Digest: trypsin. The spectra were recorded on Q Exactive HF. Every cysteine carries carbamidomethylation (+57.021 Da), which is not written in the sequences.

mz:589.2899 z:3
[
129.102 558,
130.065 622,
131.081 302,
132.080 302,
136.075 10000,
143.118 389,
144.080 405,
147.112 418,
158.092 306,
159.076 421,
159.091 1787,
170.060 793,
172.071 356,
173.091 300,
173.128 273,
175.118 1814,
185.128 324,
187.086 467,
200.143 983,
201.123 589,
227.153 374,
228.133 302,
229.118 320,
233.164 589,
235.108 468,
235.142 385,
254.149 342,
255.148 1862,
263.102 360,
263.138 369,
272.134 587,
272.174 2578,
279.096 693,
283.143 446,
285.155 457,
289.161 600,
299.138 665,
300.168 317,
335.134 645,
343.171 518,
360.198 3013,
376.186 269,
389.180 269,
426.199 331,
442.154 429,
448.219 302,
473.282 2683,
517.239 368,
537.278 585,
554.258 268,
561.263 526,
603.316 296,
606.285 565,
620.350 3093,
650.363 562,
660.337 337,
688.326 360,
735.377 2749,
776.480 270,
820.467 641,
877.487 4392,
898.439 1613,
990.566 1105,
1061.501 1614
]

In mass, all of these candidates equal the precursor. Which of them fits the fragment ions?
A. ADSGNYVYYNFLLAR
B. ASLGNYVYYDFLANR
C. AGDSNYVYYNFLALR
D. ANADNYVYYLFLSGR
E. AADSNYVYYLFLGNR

Choice B, ASLGNYVYYDFLANR. Compare the matched b and y ions: 1 for A, 10 for B, 1 for C, 1 for D and 2 for E.

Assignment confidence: very strong
Peak identities:
- 136.075: imm(Y)
- 620.350: y5
- 360.198: y3
- 735.377: y6
- 473.282: y4
- 175.118: y1
- 1061.501: y8
- 898.439: y7
- 279.096: internal YD
- 335.134: internal GNY
- 289.161: y2
- 201.123: internal SL
- 272.134: y2-17
- 606.285: b6
- 343.171: y3-17
- 235.108: internal DF-28
- 285.155: internal LGN
- 159.076: b2
- 235.142: internal YV-28
- 263.138: internal YV
- 688.326: b7-17
- 263.102: internal DF
- 172.071: internal GN
- 254.149: b3-18
- 426.199: b5-17
- 185.128: internal LA
- 158.092: y1-17
- 131.081: a2
- 448.219: internal LGNY
- 173.128: internal SL-28
- 376.186: internal DFL